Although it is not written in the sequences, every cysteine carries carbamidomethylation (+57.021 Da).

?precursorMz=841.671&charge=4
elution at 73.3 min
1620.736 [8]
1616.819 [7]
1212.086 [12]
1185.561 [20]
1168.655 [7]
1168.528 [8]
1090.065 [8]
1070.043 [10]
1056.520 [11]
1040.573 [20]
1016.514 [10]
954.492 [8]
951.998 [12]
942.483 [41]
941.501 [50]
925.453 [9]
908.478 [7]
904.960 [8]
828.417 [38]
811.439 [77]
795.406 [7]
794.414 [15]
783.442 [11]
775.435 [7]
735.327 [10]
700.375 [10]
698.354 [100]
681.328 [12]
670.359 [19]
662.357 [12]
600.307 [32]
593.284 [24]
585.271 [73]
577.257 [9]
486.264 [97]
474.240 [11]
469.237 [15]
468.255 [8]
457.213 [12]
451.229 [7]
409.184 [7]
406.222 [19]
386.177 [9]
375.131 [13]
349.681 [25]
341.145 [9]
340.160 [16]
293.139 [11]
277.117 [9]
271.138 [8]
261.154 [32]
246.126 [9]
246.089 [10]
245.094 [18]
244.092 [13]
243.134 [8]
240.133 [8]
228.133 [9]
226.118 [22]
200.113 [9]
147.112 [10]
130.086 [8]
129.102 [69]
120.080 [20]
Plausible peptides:
#1 (carb)-RGEAQLLMNEFESAKGDFEKVLEVNPQNK - high
PTMs: carbamylation on the N-terminus
Monoisotopic mass: 3362.6565 Da
Intensity explained: 85%
Bonds covered: 21 of 28
Taxon: Homo sapiens
Residues whose order the peaks leave open: G2-E3, A14-K15, G16-E19, E23-V24, P26-Q27
Explained peaks:
imm(F) 120.080
y1-18 129.102
y1-17 130.086
y1 147.112
b1 200.113
internal-PQ 226.118
internal-LE 243.134
internal-NE 244.092
internal-MN 246.089
y2 261.154
internal-EF 277.117
b5(2+) 293.139
internal-NPQ 340.160
b6(2+) 349.681
internal-MNE 375.131
b3 386.177
b7(2+) 406.222
b4 457.213
y4-18 468.255
y4-17 469.237
y4 486.264
b5 585.271
b10(2+) 593.284
y5 600.307
a6 670.359
b6-17 681.328
b6 698.354
a7 783.442
b7-17 794.414
b7 811.439
y7 828.417
y16(2+) 908.478
b8-17 925.453
y8 941.501
b8 942.483
y17(2+) 951.998
y18(2+) 1016.514
y9 1040.573
b9 1056.520
b10-17 1168.528
y10 1168.655
b10 1185.561
b21(2+) 1212.086
y14 1616.819

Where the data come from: The origin of the sample is Homo sapiens. Conditions of this sample: clinical group: histologically normal; time: fetal; material: testis; extract: basic reversed-phase peptide fractionation; method: basic reversed-phase fractionation, LTQ Orbitrap Elite; fraction: 12. Digestion enzyme: trypsin. Precursors were fragmented using HCD.